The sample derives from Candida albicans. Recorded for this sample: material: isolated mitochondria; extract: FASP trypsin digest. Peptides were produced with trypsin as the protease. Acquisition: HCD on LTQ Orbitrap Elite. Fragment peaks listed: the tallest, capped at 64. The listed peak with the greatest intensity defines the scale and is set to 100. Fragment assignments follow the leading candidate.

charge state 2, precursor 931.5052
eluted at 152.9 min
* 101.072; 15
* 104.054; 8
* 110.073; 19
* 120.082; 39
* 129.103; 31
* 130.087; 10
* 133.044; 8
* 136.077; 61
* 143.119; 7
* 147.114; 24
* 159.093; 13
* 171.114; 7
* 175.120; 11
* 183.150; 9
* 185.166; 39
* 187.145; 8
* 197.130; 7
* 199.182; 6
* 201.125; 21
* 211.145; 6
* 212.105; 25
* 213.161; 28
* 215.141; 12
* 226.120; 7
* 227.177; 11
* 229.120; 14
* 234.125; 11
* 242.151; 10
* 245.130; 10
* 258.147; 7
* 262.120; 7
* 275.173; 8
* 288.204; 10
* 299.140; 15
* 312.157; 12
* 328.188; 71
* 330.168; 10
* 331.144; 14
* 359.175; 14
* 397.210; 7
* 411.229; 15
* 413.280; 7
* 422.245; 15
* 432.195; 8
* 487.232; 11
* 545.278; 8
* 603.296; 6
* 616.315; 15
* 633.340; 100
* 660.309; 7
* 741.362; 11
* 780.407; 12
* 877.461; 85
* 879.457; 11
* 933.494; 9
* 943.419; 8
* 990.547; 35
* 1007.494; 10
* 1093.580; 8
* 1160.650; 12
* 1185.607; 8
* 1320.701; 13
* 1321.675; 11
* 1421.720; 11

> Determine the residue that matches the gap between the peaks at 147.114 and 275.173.
The spacing comes out at 128.059. That corresponds to glutamine (Q), residue mass 128.059.

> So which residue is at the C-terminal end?
That is lysine (K).

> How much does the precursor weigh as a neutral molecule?
The value is 1860.996 Da, the product of (m/z − 1.00728) and 2.

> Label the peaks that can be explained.
147.11 = y1+ | 275.17 = y2+ | 422.25 = y3+ | 633.34 = y5+ | 780.41 = y6+ | 877.46 = y7+ | 990.55 = y8+ | 1160.65 = y10+ | 1421.72 = y12+ | 213.16 = b2+ | 328.19 = b3+ | 129.10 = y1-H2O+ | 130.09 = y1-NH3+ | 258.15 = y2-NH3+ | 616.32 = y5-NH3+ | 741.36 = b7-H2O+ | 185.17 = a2+ | 143.12 = int. GI-CO | 171.11 = int. GI | 183.15 = int. LP-CO | 187.15 = int. LT-CO | 197.13 = int. LT-H2O | 199.18 = int. IL-CO | 201.13 = int. DL-CO | 211.15 = int. LP | 212.11 = int. PN | 215.14 = int. LT | 227.18 = int. IL | 229.12 = int. DL | 234.13 = int. NF-CO | 245.13 = int. PF | 262.12 = int. NF | 312.16 = int. DLT-H2O | 330.17 = int. DLT | 331.14 = int. C[Carbamidomethyl]GI | 359.18 = int. FPN | 432.20 = int. LTC[Carbamidomethyl]G | 487.23 = int. PNFQ | 603.30 = int. PFPNF | 101.07 = imm Q | 120.08 = imm F | 133.04 = imm C(cam)

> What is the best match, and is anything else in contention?
LVDLTC[Carbamidomethyl]GILPFPNFQK [very high]